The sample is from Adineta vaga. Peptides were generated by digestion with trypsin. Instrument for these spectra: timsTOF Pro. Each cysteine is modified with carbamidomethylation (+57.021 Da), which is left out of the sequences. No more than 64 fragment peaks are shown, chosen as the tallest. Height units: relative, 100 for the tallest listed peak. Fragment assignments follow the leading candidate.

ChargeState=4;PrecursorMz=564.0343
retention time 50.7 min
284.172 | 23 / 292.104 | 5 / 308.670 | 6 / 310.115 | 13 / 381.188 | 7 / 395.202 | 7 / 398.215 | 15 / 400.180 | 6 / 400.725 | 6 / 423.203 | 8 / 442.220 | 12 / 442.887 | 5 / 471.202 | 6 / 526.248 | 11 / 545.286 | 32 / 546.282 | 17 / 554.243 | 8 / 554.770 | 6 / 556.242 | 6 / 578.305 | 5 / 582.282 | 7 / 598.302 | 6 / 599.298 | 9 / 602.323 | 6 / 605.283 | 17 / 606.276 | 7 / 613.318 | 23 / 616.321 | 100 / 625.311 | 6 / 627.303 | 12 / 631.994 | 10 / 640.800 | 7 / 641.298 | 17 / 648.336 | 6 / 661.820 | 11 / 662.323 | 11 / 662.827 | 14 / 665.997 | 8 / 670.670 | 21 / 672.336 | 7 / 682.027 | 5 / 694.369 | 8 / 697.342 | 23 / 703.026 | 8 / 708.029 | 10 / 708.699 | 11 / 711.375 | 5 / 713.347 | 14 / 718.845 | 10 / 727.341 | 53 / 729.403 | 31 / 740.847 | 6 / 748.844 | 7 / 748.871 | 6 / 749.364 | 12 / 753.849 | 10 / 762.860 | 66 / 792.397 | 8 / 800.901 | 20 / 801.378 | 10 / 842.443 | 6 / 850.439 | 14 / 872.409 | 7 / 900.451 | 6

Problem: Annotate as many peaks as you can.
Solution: y2 (284.172), y3 (398.215), y4 (545.286), y5 (616.321), y6 (729.403), y7^2 (400.725), y14^2 (800.901), y15^2 (850.439), y17^3 (631.994), y19^3 (708.029), b5 (554.243), b11^2 (627.303), b12^2 (662.827), b12^3 (442.220), b13^2 (727.341), b14^2 (762.860), y3-NH3 (381.188), y5-NH3 (599.298), y14-NH3^2 (792.397), b14-H2O^2 (753.849), a5 (526.248), int DGH (310.115), int GHVT (395.202), int LDGH (423.203)

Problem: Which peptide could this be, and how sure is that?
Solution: MLDGHVTDRVEAEAIAFNHK
Confidence: firm
Competing matches: nothing close

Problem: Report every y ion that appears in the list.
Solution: y2, y3, y4, y5, y6, y7, y14, y15, y17 and y19.

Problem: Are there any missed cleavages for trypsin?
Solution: 1 found, after R9.